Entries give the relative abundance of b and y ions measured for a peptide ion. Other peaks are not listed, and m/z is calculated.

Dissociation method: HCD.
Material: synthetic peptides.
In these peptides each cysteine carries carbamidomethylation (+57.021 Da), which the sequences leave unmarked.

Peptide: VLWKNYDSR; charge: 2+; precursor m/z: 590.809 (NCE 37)
175.1190[10] [y1]|213.1598[10] [b2]|262.1510[100] [y2]
270.6243[1] [y4++]|377.1779[6] [y3]|391.6932[10] [y6++]
399.2391[1] [b3]|484.7329[8] [y7++]|527.3340[1] [b4]
540.2413[12] [y4]|541.2749[5] [y8++]|641.3770[1] [b5]
654.2842[72] [y5]|782.3792[58] [y6]|919.4672[1] [b7]
968.4584[47] [y7]|1081.5425[4] [y8]

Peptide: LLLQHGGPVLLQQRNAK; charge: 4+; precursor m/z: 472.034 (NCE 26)
147.1128[6] [y1]|218.1499[1] [y2]|227.1754[19] [b2]
372.7092[2] [y6++]|429.2512[3] [y7++]|473.2723[41] [y13+++]
485.7932[6] [y8++]|515.9584[7] [y14+++]|535.3275[3] [y9++]
553.6531[100] [y15+++]|583.8538[4] [y10++]|591.3478[74] [y16+++]
612.3646[5] [y11++]|616.3525[6] [y5]|640.8753[29] [y12++]
709.4048[55] [y13++]|744.4111[8] [y6]|773.4341[4] [y14++]
857.4952[3] [y7]|915.5411[3] [b9]|970.5792[1] [y8]

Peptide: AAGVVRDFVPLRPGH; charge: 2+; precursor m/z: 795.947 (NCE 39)
143.0815[4] [b2]|156.0768[100] [y1]|200.1030[12] [b3]
213.0982[7] [y2]|299.1714[8] [b4]|310.1510[16] [y3]
398.2398[1] [b5]|408.7218[1] [b8++]|554.3409[3] [b6]
579.3362[1] [y5]|641.3749[5] [b12++]|669.3679[7] [b7]
676.3889[8] [y6]|696.3989[1] [y12++]|718.4120[1] [b14++]
775.4573[2] [y7]|816.4363[4] [b8]|915.5047[9] [b9]
922.5258[5] [y8]|1037.5527[3] [y9]|1125.6415[2] [b11]

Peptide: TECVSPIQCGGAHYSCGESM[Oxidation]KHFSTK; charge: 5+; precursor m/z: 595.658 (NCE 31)
147.1128[29] [y1]|207.1115[5] [y5+++]|231.0975[30] [b2]
248.1605[14] [y2]|310.1635[6] [y5++]|335.1925[18] [y3]
391.1282[23] [b3]|482.2609[24] [y4]|490.1966[23] [b4]
491.2448[8] [y8++]|572.2486[13] [y14+++]|577.2286[71] [b5]
584.2768[17] [y10++]|614.9348[11] [y16+++]|619.3198[33] [y5]
633.9420[61] [y17+++]|664.2921[8] [y11++]|674.2814[56] [b6]
687.2855[100] [y18+++]|707.8081[20] [y12++]|729.9717[12] [y19+++]
747.4148[11] [y6]|787.3655[18] [b7]|789.3398[20] [y13++]
800.0173[13] [y21+++]|857.8693[11] [y14++]|950.4092[17] [y17++]
981.4822[7] [y8]|1030.4246[10] [y18++]